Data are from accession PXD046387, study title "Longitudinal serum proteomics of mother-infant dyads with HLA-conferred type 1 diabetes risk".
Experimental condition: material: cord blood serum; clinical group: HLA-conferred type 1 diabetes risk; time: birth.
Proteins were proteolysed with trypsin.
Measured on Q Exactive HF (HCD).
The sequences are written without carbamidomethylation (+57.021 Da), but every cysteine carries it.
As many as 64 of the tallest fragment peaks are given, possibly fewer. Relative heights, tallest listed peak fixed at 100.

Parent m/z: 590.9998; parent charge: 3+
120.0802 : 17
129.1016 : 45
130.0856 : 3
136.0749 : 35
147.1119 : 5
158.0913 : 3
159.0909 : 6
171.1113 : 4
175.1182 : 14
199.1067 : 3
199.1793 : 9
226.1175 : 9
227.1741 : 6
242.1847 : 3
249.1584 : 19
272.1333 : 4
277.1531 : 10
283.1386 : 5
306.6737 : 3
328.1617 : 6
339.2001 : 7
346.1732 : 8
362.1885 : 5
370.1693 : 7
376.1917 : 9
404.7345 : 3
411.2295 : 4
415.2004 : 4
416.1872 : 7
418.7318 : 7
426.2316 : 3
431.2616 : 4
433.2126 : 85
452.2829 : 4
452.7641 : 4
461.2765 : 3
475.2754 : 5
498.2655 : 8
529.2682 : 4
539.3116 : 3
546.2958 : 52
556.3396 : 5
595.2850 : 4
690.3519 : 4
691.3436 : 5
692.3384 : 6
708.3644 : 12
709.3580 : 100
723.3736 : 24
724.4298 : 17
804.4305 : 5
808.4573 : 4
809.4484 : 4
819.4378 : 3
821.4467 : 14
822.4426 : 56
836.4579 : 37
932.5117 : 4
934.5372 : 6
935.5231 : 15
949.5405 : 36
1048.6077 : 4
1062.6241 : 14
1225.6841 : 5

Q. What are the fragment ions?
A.
175.1182,y(1)
376.1917,y(3)
433.2126,y(4)
546.2958,y(5)
709.3580,y(6)
822.4426,y(7)
935.5231,y(8)
1048.6077,y(9)
411.2295,b(4)
498.2655,b(5)
723.3736,b(7)
362.1885,b(7)(2+)
836.4579,b(8)
418.7318,b(8)(2+)
949.5405,b(9)
475.2754,b(9)(2+)
1062.6241,b(10)
1225.6841,b(11)
158.0913,y(1)-NH3
272.1333,y(2)-NH3
415.2004,y(4)-H2O
416.1872,y(4)-NH3
529.2682,y(5)-NH3
691.3436,y(6)-H2O
692.3384,y(6)-NH3
804.4305,y(7)-H2O
819.4378,b(8)-NH3
932.5117,b(9)-NH3
808.4573,a(8)
171.1113,LG internal
199.1793,LL-CO internal
226.1175,PQ internal
227.1741,LL internal
249.1584,IY-CO internal
277.1531,IY internal
283.1386,PGQ internal
339.2001,PQL internal
370.1693,PGQS internal
426.2316,SPQL internal
452.2829,PQLL internal
136.0749,imm. Y

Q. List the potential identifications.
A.
* KPGQSPQLLIYLGSNR: 0.99

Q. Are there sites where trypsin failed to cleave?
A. No site was missed.

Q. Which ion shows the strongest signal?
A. m/z: 709.3580 | Ion: y(6) | Description: the last 6 residues (YLGSNR), charge 1+

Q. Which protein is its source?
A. Immunoglobulin kappa variable 2D-28 (IGKV2D-28, P01615), residues 64 to 79.